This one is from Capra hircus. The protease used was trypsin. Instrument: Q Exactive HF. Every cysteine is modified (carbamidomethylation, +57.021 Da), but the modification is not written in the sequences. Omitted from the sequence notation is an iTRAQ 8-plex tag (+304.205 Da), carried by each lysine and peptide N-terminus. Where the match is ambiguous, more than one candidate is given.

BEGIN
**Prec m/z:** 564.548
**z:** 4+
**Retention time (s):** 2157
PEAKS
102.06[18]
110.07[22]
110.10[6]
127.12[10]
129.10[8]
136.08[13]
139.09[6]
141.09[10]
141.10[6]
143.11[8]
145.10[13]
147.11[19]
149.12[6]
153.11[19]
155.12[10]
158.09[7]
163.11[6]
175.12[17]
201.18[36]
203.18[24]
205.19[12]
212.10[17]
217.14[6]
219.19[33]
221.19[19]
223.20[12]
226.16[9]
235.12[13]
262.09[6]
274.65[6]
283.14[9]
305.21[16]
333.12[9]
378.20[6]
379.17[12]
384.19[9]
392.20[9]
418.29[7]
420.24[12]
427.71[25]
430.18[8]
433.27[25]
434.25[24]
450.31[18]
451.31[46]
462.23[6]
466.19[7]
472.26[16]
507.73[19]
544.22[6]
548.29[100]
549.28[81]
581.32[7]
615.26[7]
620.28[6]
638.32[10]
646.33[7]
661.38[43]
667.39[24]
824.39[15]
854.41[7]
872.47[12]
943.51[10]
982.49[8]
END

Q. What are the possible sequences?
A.
#1 QDLPNAM(ox)NAAEITDK: firm, 99%

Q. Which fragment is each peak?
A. {"y(1)": 451.31, "y(3)": 667.39, "b(1)": 433.27, "b(2)": 548.29, "b(3)": 661.38, "b(5)": 872.47, "b(6)": 943.51, "int. PNAM(ox)N": 544.22, "imm E": 102.06, "intact tag": 305.21}

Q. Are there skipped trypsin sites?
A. The peptide contains none.